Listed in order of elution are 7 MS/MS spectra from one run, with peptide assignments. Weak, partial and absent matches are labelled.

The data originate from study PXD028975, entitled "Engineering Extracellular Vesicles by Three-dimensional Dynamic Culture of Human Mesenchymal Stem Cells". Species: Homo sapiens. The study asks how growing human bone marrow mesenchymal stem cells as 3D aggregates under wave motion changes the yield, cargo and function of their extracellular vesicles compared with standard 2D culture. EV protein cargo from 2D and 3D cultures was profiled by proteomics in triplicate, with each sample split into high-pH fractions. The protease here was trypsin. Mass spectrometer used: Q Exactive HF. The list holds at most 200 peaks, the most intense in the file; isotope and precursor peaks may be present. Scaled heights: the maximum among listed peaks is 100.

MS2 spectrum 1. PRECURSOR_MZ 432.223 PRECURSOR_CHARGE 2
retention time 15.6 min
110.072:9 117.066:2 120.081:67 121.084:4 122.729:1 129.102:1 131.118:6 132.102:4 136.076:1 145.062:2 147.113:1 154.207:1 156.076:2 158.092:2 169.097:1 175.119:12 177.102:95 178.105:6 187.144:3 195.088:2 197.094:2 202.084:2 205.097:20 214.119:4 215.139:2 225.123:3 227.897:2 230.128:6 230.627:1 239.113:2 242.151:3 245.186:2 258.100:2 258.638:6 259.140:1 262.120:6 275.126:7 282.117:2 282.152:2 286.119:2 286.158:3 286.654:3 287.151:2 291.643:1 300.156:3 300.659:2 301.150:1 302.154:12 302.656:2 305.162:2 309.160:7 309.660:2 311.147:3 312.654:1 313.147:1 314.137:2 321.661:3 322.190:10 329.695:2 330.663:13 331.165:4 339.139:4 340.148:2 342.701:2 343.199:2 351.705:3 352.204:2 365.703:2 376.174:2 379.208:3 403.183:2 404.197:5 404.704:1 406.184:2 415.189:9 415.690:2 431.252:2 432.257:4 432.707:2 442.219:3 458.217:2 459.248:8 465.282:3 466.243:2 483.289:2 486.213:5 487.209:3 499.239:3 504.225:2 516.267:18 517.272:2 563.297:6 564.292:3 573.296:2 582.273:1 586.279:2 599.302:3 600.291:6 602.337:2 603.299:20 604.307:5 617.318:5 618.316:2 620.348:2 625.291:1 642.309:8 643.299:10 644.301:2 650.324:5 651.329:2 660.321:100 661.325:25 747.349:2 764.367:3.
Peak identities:
m/z 120.08: imm. F
m/z 175.12: y1
m/z 322.19: y2
m/z 563.30: y5
m/z 650.32: y6
m/z 121.08: imm. F 13C
m/z 214.12: b2
m/z 764.37: y7
m/z 282.15: y5^2
m/z 197.09: b2-NH3
m/z 466.24: y4
m/z 305.16: y2-NH3
m/z 651.33: y6 13C
m/z 747.35: y7-NH3
m/z 158.09: y1-NH3
m/z 301.15: b3
Shortlist: {"VNSPGSFR": 0.80}

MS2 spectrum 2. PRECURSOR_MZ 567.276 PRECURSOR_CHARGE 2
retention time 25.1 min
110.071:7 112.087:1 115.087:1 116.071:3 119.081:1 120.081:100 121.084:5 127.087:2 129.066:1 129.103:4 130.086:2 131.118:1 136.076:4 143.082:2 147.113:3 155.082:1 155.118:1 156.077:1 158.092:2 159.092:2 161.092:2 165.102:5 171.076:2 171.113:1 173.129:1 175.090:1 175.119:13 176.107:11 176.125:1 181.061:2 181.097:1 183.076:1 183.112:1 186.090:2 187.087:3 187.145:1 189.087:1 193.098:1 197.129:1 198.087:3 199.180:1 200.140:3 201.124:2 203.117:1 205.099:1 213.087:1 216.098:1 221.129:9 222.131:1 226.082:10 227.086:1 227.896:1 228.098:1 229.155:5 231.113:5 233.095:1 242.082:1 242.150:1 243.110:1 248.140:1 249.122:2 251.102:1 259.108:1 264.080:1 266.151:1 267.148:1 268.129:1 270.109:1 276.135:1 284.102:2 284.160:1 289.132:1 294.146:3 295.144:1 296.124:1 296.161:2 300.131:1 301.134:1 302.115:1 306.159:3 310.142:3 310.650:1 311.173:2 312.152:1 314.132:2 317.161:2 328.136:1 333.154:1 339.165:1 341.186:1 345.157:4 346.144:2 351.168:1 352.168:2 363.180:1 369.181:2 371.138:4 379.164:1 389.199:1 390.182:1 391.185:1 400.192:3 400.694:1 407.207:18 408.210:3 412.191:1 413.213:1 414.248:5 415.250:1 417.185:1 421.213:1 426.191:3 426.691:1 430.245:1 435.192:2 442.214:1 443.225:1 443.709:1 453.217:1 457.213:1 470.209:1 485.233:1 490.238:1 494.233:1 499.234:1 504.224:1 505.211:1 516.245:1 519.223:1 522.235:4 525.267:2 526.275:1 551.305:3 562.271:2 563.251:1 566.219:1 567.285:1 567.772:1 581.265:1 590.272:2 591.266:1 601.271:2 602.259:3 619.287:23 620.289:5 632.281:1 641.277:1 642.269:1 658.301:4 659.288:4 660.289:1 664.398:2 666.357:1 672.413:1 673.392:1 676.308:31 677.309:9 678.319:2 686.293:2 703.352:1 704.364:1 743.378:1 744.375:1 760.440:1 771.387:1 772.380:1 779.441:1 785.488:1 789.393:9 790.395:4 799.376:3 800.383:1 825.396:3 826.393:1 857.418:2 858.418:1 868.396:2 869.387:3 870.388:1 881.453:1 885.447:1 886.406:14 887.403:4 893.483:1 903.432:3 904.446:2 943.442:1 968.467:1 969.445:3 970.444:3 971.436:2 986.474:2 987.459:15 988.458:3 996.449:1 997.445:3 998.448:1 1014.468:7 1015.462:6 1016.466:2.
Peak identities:
m/z 120.08: imm. F
m/z 676.31: y6
m/z 619.29: y5
m/z 407.21: y3
m/z 886.41: y8-NH3
m/z 175.12: y1
m/z 789.39: y7
m/z 677.31: y6 13C
m/z 121.08: imm. F 13C
m/z 231.11: b2
m/z 620.29: y5 13C
m/z 345.16: b3
m/z 658.30: y6-H2O
m/z 659.29: y6-NH3
m/z 522.24: y4
m/z 887.40: y8-NH3 13C
m/z 790.40: y7 13C
m/z 602.26: y5-NH3
m/z 198.09: internal T(-h2o)N
m/z 903.43: y8
m/z 970.44: y9-NH3 13C
m/z 969.45: y9-NH3
m/z 408.21: y3 13C
m/z 306.16: y2
m/z 158.09: y1-NH3
m/z 986.47: y9
m/z 601.27: y5-H2O
m/z 314.13: internal PDT
m/z 678.32: y6 13C2
m/z 311.17: internal T(-h2o)NI
m/z 127.09: internal GP-CO
m/z 317.16: a3
m/z 205.10: internal TM-CO
m/z 390.18: y3-NH3
m/z 155.08: internal GP
m/z 771.39: y7-H2O
m/z 505.21: y4-NH3
m/z 112.09: imm. R-NH3
m/z 213.09: internal PD
m/z 389.20: y3-H2O
m/z 443.71: y8-NH3^2
m/z 296.12: internal PDT-H2O
m/z 968.47: y9-H2O
m/z 233.10: internal TM
m/z 660.29: y6-NH3 13C
m/z 289.13: y2-NH3
m/z 270.11: internal GPD
m/z 203.12: a2
m/z 171.11: internal IG
m/z 391.19: y3-NH3 13C
m/z 504.22: y4-H2O
Shortlist: {"FT(-h2o)NIGPDTMR": 0.90}
Modified residues: dehydration on T2 | Bonds covered: 9 of 9

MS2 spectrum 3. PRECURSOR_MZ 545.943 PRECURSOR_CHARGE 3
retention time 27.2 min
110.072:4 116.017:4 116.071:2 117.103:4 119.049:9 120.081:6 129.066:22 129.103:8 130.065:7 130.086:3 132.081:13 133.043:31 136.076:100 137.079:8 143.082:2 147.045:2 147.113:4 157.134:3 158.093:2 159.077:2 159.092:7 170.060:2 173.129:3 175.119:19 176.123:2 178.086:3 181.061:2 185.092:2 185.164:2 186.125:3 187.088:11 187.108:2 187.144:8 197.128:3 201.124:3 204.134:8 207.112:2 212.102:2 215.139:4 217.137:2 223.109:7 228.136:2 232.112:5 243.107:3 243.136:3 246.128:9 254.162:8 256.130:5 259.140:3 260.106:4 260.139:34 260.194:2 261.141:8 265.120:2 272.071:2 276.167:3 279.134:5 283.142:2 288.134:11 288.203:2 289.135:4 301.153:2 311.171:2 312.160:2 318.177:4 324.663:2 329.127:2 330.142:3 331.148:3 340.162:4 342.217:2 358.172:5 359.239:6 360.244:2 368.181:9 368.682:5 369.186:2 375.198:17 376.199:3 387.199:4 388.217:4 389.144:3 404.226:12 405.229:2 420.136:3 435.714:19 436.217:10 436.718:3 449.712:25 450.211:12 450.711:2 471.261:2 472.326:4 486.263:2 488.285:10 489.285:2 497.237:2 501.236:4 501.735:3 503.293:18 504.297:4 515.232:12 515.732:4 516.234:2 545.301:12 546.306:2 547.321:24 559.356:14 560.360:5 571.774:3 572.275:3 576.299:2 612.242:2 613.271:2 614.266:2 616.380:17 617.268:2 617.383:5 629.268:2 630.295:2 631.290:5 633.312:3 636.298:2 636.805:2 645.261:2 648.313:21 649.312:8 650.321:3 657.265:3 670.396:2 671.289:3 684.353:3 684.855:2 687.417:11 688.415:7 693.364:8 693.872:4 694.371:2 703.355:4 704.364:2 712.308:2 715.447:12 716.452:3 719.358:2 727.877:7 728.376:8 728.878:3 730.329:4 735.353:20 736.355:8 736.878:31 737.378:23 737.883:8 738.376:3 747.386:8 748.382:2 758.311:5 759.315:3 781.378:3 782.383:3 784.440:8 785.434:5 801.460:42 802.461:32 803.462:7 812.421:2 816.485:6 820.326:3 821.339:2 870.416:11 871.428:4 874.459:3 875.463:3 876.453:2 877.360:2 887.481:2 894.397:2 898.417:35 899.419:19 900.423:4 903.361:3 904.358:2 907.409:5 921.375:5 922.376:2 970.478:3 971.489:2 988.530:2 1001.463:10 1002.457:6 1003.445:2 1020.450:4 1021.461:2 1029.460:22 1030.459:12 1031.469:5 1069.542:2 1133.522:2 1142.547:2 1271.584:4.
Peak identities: no assignments
Shortlist: no reliable match

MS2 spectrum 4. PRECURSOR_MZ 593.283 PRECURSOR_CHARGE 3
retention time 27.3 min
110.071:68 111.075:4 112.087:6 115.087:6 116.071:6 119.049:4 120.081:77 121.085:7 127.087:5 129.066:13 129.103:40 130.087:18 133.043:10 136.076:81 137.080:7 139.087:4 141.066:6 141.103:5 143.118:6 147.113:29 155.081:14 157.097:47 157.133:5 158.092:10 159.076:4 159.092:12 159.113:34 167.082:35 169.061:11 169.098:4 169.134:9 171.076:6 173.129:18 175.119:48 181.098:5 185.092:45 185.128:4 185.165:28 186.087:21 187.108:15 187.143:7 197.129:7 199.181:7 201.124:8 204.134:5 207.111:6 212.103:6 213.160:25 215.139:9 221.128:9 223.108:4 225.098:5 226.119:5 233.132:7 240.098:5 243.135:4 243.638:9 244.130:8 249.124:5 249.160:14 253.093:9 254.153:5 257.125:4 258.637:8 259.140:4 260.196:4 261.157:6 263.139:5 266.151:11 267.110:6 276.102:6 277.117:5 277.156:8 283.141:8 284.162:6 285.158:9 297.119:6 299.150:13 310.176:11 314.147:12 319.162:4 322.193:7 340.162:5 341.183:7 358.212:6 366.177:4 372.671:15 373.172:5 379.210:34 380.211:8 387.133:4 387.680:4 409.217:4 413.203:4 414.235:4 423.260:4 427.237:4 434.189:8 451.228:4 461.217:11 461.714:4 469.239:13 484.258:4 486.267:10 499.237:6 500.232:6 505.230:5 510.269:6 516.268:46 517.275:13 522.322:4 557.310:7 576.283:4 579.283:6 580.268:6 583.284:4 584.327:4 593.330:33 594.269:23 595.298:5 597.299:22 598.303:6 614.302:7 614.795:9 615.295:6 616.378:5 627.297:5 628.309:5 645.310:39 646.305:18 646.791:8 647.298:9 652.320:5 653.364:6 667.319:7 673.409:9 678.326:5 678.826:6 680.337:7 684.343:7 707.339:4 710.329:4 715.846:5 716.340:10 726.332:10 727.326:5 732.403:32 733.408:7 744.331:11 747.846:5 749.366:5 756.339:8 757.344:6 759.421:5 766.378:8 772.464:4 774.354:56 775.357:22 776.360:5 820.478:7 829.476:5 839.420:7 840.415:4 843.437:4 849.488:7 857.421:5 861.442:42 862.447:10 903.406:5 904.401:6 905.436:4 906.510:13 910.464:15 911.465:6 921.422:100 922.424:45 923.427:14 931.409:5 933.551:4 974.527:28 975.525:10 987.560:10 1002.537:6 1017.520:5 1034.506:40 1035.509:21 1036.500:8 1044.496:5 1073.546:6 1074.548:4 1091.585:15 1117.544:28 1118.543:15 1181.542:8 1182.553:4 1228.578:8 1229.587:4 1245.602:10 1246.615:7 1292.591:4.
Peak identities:
m/z 921.42: y7
m/z 120.08: imm. F
m/z 110.07: imm. H
m/z 774.35: y6
m/z 175.12: y1
m/z 157.10: a2
m/z 516.27: y4
m/z 922.42: y7 13C
m/z 185.09: b2
m/z 1034.51: y8
m/z 645.31: y5
m/z 167.08: b2-H2O
m/z 159.11: internal SV-CO
m/z 379.21: y3
m/z 1117.54: y9-CH4SO
m/z 775.36: y6 13C
m/z 597.30: b6
m/z 1035.51: y8 13C
m/z 186.09: internal GQ
m/z 1118.54: y9-CH4SO 13C
m/z 187.11: internal SV
m/z 923.43: y7 13C2
m/z 517.28: y4 13C
m/z 469.24: b5
m/z 314.15: internal GQQ
m/z 266.15: b3-H2O
m/z 461.22: y7^2
m/z 744.33: b7
m/z 726.33: b7-H2O
m/z 1245.60: y10-CH4SO
m/z 716.34: a7
m/z 158.09: y1-NH3
m/z 647.30: y10-NH3^2 13C
m/z 285.16: internal VGQ
m/z 380.21: y3 13C
m/z 646.79: y10-NH3^2
m/z 244.13: internal SVG
m/z 258.64: y4^2
m/z 1181.54: y9
m/z 756.34: y6-H2O
m/z 1246.62: y10-CH4SO 13C
m/z 341.18: b4
m/z 121.09: imm. F 13C
m/z 680.34: b7-CH4SO
m/z 284.16: b3
m/z 112.09: imm. R-NH3
m/z 598.30: b6 13C
m/z 499.24: y4-NH3
m/z 904.40: y7-NH3
m/z 276.10: internal QM(ox)
m/z 580.27: b6-NH3
m/z 579.28: b6-H2O
m/z 267.11: internal EH
m/z 757.34: y6-H2O 13C
m/z 715.85: y12-CH4SO^2
m/z 249.12: internal FE-CO
m/z 627.30: y5-H2O
m/z 776.36: y6 13C2
m/z 226.12: internal SVG-H2O
m/z 857.42: b8
m/z 747.85: y12^2
m/z 277.12: internal FE
m/z 903.41: y7-H2O
m/z 169.10: internal SV-H2O
m/z 461.71: y7^2 13C
m/z 111.08: imm. H 13C
m/z 1182.55: y9 13C
m/z 710.33: y11-H2O^2
m/z 451.23: b5-H2O
m/z 257.13: internal QQ
m/z 259.14: y4^2 13C
m/z 387.68: y6^2
Shortlist: {"PSVGQQM(ox)IFEEHGFR": 0.99}
Modified residues: oxidation on M7 | Bonds covered: 12 of 14 | Cleavage: one end was not made by the enzyme

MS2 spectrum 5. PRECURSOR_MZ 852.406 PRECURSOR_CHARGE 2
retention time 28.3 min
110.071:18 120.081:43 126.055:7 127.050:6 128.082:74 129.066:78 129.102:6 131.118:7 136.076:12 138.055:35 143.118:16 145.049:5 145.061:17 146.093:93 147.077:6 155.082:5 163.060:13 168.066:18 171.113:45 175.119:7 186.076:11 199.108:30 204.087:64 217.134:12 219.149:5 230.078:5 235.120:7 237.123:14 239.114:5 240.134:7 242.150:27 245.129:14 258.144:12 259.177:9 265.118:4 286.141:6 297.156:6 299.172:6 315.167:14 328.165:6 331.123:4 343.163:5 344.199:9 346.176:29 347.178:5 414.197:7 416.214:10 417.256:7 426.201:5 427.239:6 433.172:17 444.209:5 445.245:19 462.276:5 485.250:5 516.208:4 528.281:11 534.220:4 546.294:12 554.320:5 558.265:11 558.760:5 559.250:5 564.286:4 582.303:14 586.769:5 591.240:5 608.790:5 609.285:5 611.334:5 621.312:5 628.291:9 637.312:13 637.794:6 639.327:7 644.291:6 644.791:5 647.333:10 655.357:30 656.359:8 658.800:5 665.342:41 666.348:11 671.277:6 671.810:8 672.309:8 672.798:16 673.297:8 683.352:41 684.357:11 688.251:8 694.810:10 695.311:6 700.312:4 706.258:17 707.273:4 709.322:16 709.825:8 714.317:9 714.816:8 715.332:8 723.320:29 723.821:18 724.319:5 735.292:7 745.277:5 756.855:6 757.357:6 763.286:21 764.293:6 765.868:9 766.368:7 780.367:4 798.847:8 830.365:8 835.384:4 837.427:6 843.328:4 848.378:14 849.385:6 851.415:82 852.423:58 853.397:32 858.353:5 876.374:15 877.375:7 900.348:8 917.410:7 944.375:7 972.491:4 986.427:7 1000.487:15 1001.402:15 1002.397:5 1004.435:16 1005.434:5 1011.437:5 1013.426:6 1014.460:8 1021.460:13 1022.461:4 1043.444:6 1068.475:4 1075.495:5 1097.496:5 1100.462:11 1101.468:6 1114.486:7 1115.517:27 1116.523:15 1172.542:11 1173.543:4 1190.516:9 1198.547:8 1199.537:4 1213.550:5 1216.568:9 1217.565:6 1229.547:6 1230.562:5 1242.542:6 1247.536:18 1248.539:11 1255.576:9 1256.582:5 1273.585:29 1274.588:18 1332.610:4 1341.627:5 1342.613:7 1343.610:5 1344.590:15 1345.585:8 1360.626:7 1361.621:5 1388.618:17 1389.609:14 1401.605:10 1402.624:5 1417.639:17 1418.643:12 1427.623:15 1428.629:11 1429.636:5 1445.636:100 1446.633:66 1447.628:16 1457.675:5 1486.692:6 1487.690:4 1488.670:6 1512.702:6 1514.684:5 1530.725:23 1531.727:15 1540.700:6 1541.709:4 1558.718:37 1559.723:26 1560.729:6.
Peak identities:
m/z 129.07: y1-H2O
m/z 171.11: a2
m/z 120.08: imm. F
m/z 665.34: b6-H2O
m/z 683.35: b6
m/z 655.36: a6
m/z 199.11: b2
m/z 346.18: b3
m/z 1273.59: b12
m/z 1115.52: b10
m/z 242.15: y2-H2O
m/z 445.25: b4
m/z 1274.59: b12 13C
m/z 110.07: imm. H
m/z 433.17: internal PGYD
m/z 1004.44: y10-NH3
m/z 1116.52: b10 13C
m/z 1000.49: b9
m/z 1427.62: b14-NH3
m/z 582.30: internal PFVTH
m/z 1021.46: y10
m/z 546.29: b5
m/z 136.08: imm. Y
m/z 558.27: b10^2
m/z 1428.63: b14-NH3 13C
m/z 666.35: b6-H2O 13C
m/z 528.28: b5-H2O
m/z 684.36: b6 13C
m/z 1216.57: b11
m/z 344.20: internal PFV
m/z 1255.58: b12-H2O
m/z 628.29: b12-H2O^2
m/z 714.32: b14-NH3^2
m/z 714.82: b14-NH3^2 13C
m/z 1198.55: b11-H2O
m/z 656.36: a6 13C
m/z 414.20: y4-NH3
m/z 299.17: y3-H2O
m/z 1217.57: b11 13C
m/z 427.24: b4-H2O
m/z 147.08: y1
m/z 1540.70: b15-NH3
m/z 328.17: b3-H2O
m/z 837.43: b8
m/z 1242.54: y12-NH3
m/z 1488.67: y14-NH3
m/z 1005.43: y10-NH3 13C
m/z 1256.58: b12-H2O 13C
m/z 608.79: b11^2
m/z 485.25: internal FVTH
m/z 1429.64: b14-NH3 13C2
m/z 347.18: b3 13C
m/z 591.24: internal PGYDTG
m/z 534.22: internal PGYDT
m/z 1022.46: y10 13C
m/z 1541.71: b15-NH3 13C
m/z 972.49: a9
Shortlist: {"TPFVTHPGYDTGNGIQ": 0.99}
Modified residues: none | Bonds covered: 11 of 15 | Cleavage: one end was not made by the enzyme

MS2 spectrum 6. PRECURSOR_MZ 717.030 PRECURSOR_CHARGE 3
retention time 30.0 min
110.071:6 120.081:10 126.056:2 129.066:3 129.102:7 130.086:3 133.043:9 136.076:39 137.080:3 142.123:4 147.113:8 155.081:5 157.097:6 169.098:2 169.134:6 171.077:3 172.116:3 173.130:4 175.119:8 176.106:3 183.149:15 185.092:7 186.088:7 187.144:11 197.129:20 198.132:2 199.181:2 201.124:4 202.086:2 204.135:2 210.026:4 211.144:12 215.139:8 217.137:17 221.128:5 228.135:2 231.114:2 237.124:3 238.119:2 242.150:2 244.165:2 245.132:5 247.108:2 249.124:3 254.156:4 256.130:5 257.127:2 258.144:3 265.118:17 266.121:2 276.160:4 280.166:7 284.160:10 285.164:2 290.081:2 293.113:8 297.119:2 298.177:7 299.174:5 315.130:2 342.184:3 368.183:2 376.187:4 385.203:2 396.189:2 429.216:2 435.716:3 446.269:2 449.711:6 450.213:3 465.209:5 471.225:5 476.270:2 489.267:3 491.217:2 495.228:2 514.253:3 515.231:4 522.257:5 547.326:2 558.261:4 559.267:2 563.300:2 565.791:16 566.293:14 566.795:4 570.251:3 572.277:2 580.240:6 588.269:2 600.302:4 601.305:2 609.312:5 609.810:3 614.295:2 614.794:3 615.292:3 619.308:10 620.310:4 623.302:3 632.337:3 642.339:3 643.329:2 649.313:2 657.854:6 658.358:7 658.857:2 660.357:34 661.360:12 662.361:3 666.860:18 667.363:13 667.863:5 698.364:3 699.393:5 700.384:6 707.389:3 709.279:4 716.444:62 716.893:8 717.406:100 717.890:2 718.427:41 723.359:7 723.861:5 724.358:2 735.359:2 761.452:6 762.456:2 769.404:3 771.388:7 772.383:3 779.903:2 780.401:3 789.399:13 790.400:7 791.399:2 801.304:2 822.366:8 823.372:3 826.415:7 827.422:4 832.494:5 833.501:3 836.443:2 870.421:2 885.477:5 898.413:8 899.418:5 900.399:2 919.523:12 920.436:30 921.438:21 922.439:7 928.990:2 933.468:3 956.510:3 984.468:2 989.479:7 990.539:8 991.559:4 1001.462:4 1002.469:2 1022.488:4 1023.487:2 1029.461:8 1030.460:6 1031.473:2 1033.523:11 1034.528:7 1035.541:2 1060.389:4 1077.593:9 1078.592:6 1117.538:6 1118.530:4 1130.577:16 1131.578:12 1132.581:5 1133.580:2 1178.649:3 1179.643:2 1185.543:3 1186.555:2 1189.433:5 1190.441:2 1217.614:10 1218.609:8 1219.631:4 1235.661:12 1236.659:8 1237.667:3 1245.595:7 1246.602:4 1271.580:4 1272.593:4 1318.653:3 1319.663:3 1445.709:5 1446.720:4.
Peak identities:
m/z 136.08: imm. Y
m/z 265.12: a2
m/z 293.11: b2
m/z 175.12: y1
m/z 989.48: y8
m/z 771.39: y13-NH3^2
m/z 826.42: y7
m/z 723.36: y12^2
m/z 1245.60: y10
m/z 110.07: imm. H
m/z 1117.54: y9
m/z 723.86: y12^2 13C
m/z 1445.71: y12
m/z 1446.72: y12 13C
m/z 1246.60: y10 13C
m/z 827.42: y7 13C
m/z 614.79: y10-NH3^2
m/z 632.34: y5
m/z 137.08: imm. Y 13C
m/z 615.29: y10-NH3^2 13C
m/z 780.40: y13^2 13C
m/z 623.30: y10^2
m/z 385.20: y6^2
m/z 614.30: y10-H2O^2
m/z 779.90: y13^2
m/z 928.99: y16^2
m/z 836.44: y14^2
m/z 724.36: y12^2 13C2
m/z 266.12: a2 13C
Shortlist: {"YEGQLISIQQYGHQEVTR": 0.95}
Modified residues: none | Bonds covered: 11 of 17 | Cleavage: one end was not made by the enzyme

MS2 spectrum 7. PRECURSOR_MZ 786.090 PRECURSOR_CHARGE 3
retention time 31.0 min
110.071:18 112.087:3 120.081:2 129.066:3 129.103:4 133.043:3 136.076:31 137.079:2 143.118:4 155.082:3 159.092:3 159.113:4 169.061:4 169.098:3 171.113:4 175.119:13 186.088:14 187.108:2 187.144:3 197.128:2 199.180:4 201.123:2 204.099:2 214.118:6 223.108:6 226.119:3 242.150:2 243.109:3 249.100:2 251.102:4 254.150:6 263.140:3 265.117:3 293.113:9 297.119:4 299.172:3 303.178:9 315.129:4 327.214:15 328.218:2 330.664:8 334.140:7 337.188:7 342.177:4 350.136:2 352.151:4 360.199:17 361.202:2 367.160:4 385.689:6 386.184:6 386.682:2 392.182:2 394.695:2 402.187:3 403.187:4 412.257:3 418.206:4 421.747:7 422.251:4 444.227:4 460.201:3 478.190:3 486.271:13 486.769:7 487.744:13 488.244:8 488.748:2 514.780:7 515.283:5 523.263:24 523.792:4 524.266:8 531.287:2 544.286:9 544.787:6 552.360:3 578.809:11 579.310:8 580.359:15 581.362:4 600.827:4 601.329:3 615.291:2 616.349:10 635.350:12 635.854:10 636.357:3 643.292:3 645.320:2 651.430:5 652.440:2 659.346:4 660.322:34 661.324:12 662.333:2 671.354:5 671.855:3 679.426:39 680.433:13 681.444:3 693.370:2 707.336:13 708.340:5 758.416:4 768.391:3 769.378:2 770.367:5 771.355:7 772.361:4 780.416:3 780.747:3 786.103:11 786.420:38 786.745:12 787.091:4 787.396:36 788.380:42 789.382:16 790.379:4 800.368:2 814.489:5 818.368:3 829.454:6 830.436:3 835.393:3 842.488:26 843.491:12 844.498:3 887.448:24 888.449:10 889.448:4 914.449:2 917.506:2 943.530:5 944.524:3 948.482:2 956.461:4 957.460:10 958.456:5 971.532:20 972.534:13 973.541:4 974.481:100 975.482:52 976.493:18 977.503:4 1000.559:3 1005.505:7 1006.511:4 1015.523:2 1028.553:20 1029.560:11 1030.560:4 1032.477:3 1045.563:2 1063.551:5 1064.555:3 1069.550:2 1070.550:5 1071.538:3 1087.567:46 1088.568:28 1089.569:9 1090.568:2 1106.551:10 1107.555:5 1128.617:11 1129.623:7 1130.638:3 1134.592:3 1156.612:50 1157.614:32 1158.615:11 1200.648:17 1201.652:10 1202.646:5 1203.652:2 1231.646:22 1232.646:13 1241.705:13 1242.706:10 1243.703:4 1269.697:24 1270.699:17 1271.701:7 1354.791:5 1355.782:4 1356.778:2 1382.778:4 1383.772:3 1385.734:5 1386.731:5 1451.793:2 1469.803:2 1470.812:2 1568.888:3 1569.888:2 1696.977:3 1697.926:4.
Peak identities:
m/z 974.48: y8
m/z 975.48: y8 13C
m/z 1156.61: b11
m/z 1087.57: y9
m/z 1157.61: b11 13C
m/z 1088.57: y9 13C
m/z 1269.70: b12
m/z 976.49: y8 13C2
m/z 1200.65: y10
m/z 1270.70: b12 13C
m/z 487.74: y8^2
m/z 1241.71: a12
m/z 175.12: y1
m/z 635.35: b12^2
m/z 578.81: b11^2
m/z 1158.62: b11 13C2
m/z 1201.65: y10 13C
m/z 1242.71: a12 13C
m/z 635.85: b12^2 13C
m/z 957.46: y8-NH3
m/z 303.18: y2
m/z 1089.57: y9 13C2
m/z 544.29: y9^2
m/z 579.31: b11^2 13C
m/z 488.24: y8^2 13C
m/z 1271.70: b12 13C2
m/z 544.79: y9^2 13C
m/z 1354.79: a13
m/z 958.46: y8-NH3 13C
m/z 1202.65: y10 13C2
m/z 943.53: b9
m/z 1070.55: y9-NH3
m/z 1382.78: b13
m/z 977.50: y8 13C3
m/z 1243.70: a12 13C2
m/z 600.83: y10^2
m/z 956.46: y8-H2O
m/z 636.36: b12^2 13C2
m/z 1383.77: b13 13C
m/z 830.44: b8
m/z 780.75: precursor-NH3^3 13C
m/z 780.42: precursor-NH3^3
m/z 601.33: y10^2 13C
m/z 112.09: imm. R-NH3
m/z 1203.65: y10 13C3
m/z 1090.57: y9 13C3
m/z 488.75: y8^2 13C2
m/z 1069.55: y9-H2O
Shortlist: {"TKGVDEVTIVNILTNRS(fo)NAQR": 0.30, "TKGVDEVTIVNILT(fo)NRSNAQR": 0.10}